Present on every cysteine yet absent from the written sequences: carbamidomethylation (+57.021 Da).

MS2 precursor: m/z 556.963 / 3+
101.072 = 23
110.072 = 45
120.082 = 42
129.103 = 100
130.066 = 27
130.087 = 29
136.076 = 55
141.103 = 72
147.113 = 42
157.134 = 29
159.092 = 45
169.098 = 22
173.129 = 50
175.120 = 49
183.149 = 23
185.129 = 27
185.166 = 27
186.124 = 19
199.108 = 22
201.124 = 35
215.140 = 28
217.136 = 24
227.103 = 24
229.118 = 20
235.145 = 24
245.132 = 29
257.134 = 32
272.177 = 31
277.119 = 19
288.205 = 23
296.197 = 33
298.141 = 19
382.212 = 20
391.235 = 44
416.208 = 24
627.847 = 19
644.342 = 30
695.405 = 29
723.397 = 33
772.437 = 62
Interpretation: IWDPEAGKPVGQPFK
Chance of being right: 0.90
PTMs: none | Chemical formula: C79H117N19O21 | Calculated monoisotopic mass: 1667.8671 Da | Explained intensity: 34% | Bond coverage: 4 of 14 | From protein: Ribosome assembly protein 4 (NCU00794, Q7SFT7) | Stretches of unproven order: I1-D3, P4-K8, P9-Q12, P13-F14
Ions assigned: 129.103 -> y1-H2O; 772.437 -> y7; 159.092 -> immonium W; 391.235 -> y3; 147.113 -> y1; 120.082 -> immonium F; 272.177 -> a2; 130.087 -> y1-NH3; 101.072 -> immonium Q; 298.141 -> internal PEA; 627.847 -> y12^2

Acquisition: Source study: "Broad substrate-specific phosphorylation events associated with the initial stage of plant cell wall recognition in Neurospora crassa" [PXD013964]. In terms of species, the sample is from Neurospora crassa. Sample conditions: strain: FGSC 2489; genotype: wild type; medium: Vogel's salts, pre-grown on 2% sucrose; treatment: D-xylose; dose: 2 mM; time: 2 minute. Peptides were generated by digestion with trypsin. The data come from Q Exactive.